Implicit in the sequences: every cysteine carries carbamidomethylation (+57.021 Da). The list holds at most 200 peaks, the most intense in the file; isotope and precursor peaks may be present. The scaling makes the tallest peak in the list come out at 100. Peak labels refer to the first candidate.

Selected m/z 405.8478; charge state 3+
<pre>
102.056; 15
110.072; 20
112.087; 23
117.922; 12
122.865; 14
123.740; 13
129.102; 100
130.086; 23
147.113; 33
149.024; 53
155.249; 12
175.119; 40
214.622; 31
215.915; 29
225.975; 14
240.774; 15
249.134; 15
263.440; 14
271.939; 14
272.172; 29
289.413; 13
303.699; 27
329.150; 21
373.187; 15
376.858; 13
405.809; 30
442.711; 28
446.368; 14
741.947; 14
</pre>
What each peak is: 147.113 = y1 +K; 263.440 = y6+++; 214.622 = b3++ +RRD; 129.102 = y1-H2O; 130.086 = y1-NH3; 249.134 = b4-H3PO4++; 329.150 = b5-H3PO4++; 442.711 = b7-H3PO4++; 373.187 = precursor-H3PO4+++; 112.087 = Imm-R-NH3
Rank 1: RRDS[+79.9663]CLNSK - fairly confident, 95%
Calculated mass: 1214.5227 Da
Organism: Homo sapiens
Order taken from the database: R1-D3, S4-S8

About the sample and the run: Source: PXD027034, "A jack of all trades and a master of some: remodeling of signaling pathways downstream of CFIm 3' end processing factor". Species: Homo sapiens. Recorded for this sample: material: cultured cells (cell line). MS/MS acquired on Q Exactive HF.